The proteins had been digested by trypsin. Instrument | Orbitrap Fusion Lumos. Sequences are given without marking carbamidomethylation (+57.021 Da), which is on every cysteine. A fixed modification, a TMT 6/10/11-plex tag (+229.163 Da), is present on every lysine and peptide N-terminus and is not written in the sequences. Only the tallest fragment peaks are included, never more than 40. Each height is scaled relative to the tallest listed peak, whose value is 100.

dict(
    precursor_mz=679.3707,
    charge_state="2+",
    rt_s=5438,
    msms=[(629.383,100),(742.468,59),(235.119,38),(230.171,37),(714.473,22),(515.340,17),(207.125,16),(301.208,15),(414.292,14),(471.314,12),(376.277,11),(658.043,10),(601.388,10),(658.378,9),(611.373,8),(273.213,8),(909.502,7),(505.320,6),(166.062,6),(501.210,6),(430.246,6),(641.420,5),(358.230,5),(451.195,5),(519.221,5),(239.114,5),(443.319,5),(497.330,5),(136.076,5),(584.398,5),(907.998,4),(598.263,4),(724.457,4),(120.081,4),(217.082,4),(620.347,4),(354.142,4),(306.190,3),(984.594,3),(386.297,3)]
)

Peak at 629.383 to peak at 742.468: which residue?
The spacing of 113.085 matches leucine or isoleucine (L/I), whose residue mass is 113.084.

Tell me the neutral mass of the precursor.
It is 1356.727 Da, since (m/z − 1.00728) × 2 gives that value.

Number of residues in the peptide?
10 residues in total.

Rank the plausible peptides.
ALTNLPHTDF
Reliability: very strong

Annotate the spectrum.
immonium F 120.081 | internal PH-CO 207.125 | internal TD 217.082 | tag ion 230.171 | internal PH 235.119 | internal HT 239.114 | a(1) 273.213 | b(1) 301.208 | internal HTD 354.142 | a(2) 386.297 | b(2) 414.292 | internal PHTD 451.195 | b(3)-H2O 497.330 | y(4)-H2O 501.210 | b(3) 515.340 | y(4) 519.221 | y(5)-H2O 598.263 | a(4) 601.388 | b(4)-H2O 611.373 | b(4) 629.383 | a(5) 714.473 | b(5)-H2O 724.457 | b(5) 742.468

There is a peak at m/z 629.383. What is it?
That peak, m/z 629.383, is b(4): the first 4 residues (ALTN), charge 1+.